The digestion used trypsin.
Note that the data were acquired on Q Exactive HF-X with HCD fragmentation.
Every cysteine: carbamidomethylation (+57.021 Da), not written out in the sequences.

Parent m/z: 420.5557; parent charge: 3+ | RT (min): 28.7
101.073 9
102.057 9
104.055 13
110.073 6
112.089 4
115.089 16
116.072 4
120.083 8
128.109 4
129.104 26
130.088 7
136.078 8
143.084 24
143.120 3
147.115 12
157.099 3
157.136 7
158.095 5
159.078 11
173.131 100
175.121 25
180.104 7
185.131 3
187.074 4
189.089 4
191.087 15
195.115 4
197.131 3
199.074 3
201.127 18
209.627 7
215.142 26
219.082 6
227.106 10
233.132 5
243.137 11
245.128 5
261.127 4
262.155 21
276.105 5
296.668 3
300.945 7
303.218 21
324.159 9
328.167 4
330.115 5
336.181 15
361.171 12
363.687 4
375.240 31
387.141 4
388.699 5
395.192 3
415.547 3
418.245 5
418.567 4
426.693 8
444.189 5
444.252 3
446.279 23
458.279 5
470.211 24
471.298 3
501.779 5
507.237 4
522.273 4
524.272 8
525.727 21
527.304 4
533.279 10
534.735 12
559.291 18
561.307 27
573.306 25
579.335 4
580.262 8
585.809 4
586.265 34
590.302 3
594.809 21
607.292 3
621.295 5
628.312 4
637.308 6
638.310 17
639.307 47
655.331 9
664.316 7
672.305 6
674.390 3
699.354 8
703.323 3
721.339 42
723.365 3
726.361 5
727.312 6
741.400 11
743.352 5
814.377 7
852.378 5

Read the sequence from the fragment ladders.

The precursor appears at m/z 420.5557 with charge 3+; its neutral mass is 1258.645 Da.

Take water plus a proton (19.018) as the start and read the y series from the C-terminus:
y1 175.121: +156.103 = R
y2 262.155: +87.034 = S
y3 375.240: +113.085 = L/I
y4 446.279: +71.039 = A
y5 561.307: +115.028 = a gap consistent with D
y6 674.390: +113.083 = L/I
MH+ - last y ion: 585.26 = a gap of unknown composition

b ions: N-terminus first, starting mass one proton (1.007):
b2 143.084: +142.077 = a gap consistent with A + A
b ion 586.265: +443.181 = a gap of unknown composition
b ion 699.354: +113.089 = L/I
b ion 814.377: +115.023 = a gap consistent with D

These singly charged ions give only part of the sequence: {142.077}{443.181}L{115.023}ALSR. L is written for L/I.

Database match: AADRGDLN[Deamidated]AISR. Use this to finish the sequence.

Gap 142.077 -> AA (142.074)
Gap 443.181 -> DRGD (443.176)
Gap 115.023 -> N[Deamidated] (115.027)
The whole peptide comes to 1258.627 Da, against 1258.645 measured.

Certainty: 0.99
Interpreted peaks: 175.121 y1; 262.155 y2; 375.240 y3; 446.279 y4; 561.307 y5; 674.390 y6; 501.779 y9(2+); 559.291 y10(2+); 594.809 y11(2+); 143.084 b2; 586.265 b6; 699.354 b7; 814.377 b8; 158.095 y1-NH3; 245.128 y2-NH3; 585.809 y11-H2O(2+); 115.089 a2; 444.189 internal DRGD; 112.089 immonium R-NH3